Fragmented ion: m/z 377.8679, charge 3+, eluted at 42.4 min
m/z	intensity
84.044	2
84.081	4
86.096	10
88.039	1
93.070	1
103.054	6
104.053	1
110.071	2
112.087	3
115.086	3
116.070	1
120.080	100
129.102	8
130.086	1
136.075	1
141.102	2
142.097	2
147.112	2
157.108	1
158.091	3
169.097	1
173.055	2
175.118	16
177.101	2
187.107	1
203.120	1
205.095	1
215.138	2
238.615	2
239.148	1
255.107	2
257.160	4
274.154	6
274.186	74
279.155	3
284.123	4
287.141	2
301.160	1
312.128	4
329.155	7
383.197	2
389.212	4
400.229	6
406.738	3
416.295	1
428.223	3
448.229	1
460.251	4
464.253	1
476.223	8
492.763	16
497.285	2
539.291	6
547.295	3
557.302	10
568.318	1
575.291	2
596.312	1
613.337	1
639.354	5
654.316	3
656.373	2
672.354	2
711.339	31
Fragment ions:
Imm-F 120.08
y2 274.19
y1 175.12
y9^2+ 492.76
y5 557.30
b4 476.22
int. GDR 329.16
y5-H2O 539.29
y3 389.21
y4 460.25
int. PAD 284.12
y2-NH3 257.16
Imm-R-NH3 112.09
a5 547.30
y1-NH3 158.09
int. GDRV 428.22
y7^2+ 406.74
y5^2+ 279.16
b5 575.29
y6 656.37
a2 177.10
int. GD 173.06
b4^2+ 238.62
int. PA-CO 141.10
Imm-D 88.04
y8^2+ 464.25
int. PA 169.10
b2 205.10
a4 448.23
y1-H2O 157.11
Assignment: FGDRVPADVR
Est. probability: 0.99
PTMs: none
Monoisotopic mass: 1130.5833 Da
Mass error: -1.2 ppm
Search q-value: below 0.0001
Precursor neutral mass: 1130.582 Da

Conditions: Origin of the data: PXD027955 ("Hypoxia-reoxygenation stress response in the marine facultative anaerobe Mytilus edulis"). Species sampled: Mytilus edulis. Protease for the digest: trypsin. Which instrument? Q Exactive.